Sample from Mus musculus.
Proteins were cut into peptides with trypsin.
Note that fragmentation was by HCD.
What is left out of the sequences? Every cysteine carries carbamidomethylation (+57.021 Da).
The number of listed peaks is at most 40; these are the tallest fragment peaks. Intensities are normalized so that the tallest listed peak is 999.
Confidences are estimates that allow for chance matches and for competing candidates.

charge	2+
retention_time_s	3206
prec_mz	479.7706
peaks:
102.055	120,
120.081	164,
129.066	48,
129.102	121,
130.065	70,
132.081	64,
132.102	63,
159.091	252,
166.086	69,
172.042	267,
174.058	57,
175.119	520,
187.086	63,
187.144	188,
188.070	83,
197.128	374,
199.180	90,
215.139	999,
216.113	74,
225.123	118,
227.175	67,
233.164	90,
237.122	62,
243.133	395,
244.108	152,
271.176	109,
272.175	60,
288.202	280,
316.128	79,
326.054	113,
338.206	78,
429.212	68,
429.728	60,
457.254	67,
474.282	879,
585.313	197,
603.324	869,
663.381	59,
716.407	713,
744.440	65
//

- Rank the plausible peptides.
  ELLEWIR
Probability: 0.99

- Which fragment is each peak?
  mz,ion
215.139,a2
474.282,y3
603.324,y4
716.407,y5
175.119,y1
243.133,b2
288.202,y2
159.091,imm(W)
585.313,y4-H2O
102.055,a1
225.123,b2-H2O
271.176,y2-NH3
199.180,int LL-CO
316.128,int EW
338.206,b3-H2O
429.212,int LEW
457.254,y3-NH3
227.175,int LL

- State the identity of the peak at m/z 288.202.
  Assignment for m/z 288.202: y2, i.e. the last 2 residues (IR), charge 1+.

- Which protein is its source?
  Alpha-actinin-2 (Actn2, Q9JI91), residues 292 to 298; number of other genes with the same peptide: 2.